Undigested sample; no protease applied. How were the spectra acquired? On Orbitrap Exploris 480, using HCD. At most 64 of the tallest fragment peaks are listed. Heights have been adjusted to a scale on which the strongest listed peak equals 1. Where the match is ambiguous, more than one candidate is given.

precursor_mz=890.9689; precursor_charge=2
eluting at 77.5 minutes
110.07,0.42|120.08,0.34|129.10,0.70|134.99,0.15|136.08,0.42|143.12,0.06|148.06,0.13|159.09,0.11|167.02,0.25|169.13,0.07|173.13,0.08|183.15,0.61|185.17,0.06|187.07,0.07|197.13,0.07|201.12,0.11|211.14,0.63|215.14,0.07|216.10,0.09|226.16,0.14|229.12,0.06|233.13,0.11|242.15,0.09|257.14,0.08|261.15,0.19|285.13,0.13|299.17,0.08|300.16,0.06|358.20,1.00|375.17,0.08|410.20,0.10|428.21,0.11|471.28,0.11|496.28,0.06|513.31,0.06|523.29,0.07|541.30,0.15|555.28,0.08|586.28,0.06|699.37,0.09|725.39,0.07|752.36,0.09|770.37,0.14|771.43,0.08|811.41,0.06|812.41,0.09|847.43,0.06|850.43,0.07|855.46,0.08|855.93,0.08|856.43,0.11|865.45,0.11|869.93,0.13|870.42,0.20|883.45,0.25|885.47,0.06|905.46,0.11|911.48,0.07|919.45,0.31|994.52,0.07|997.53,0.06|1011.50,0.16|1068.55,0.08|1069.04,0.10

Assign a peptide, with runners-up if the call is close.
{"EGLQLPSPTATSQLPLE": "99%"}

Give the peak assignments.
{"y1": 148.06, "y2": 261.15, "y3": 358.20, "y4": 471.28, "b2": 187.07, "b3": 300.16, "b4": 428.21, "b5": 541.30, "b7": 725.39, "b10": 994.52, "b4-H2O": 410.20, "b5-H2O": 523.29, "int. GLQ": 299.17, "int. PSPTAT": 555.28, "int. PTATSQ": 586.28}

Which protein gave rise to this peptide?
Heterogeneous nuclear ribonucleoprotein K (HNRNPK, P61978, Homo sapiens), residues 110 to 126.

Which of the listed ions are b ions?
b2, b3, b4, b5, b7 and b10.